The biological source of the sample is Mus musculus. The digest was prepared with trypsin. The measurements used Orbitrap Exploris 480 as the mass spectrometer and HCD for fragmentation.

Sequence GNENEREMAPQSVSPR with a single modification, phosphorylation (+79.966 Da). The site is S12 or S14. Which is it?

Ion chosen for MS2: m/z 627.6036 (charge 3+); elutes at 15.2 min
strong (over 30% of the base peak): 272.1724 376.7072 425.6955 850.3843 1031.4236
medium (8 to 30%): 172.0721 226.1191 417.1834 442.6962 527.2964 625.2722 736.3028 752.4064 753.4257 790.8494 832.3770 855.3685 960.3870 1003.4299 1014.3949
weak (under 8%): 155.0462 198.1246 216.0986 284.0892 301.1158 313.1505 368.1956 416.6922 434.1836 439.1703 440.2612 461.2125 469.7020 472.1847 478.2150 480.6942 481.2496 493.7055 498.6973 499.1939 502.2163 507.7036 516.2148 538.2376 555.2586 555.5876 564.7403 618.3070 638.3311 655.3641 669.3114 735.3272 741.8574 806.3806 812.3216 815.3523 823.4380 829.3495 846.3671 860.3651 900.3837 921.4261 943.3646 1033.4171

The evidence from y3 at 439.1703 and y4 at 538.2376 fits S14 and not S12. S14 is the site: GNENEREMAPQSVS(+79.97)PR.

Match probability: 99%
Peak annotations: y7(2+) = 425.6955; b9 = 1031.4236; y7 = 850.3843; y2 = 272.1724; y7-H3PO4(2+) = 376.7072; y7-H3PO4 = 752.4064; y5 = 625.2722; y5-H3PO4 = 527.2964; int. PQ = 226.1191; b8 = 960.3870; b9-NH3 = 1014.3949; a9 = 1003.4299; b2 = 172.0721; y6-NH3 = 736.3028; y13(2+) = 790.8494; y7-NH3(2+) = 417.1834; y7-H2O = 832.3770; y14(2+) = 855.3685; b9-NH3(2+) = 507.7036; y14-H3PO4(2+) = 806.3806; b9(2+) = 516.2148; b7 = 829.3495; y7-H2O(2+) = 416.6922; y13-H3PO4(2+) = 741.8574; y8(2+) = 461.2125; b8(2+) = 480.6942; y3 = 439.1703; y4-H3PO4 = 440.2612; b2-NH3 = 155.0462; int. PQS = 313.1505; b8-NH3 = 943.3646; b7-NH3 = 812.3216; int. PQ-CO = 198.1246; y8 = 921.4261; int. QS = 216.0986; y14-H2O(2+) = 846.3671; y4 = 538.2376; y11(2+) = 669.3114; b3 = 301.1158; b3-NH3 = 284.0892; b8-NH3(2+) = 472.1847; b10(2+) = 564.7403; y6-H2O = 735.3272; y8-H3PO4 = 823.4380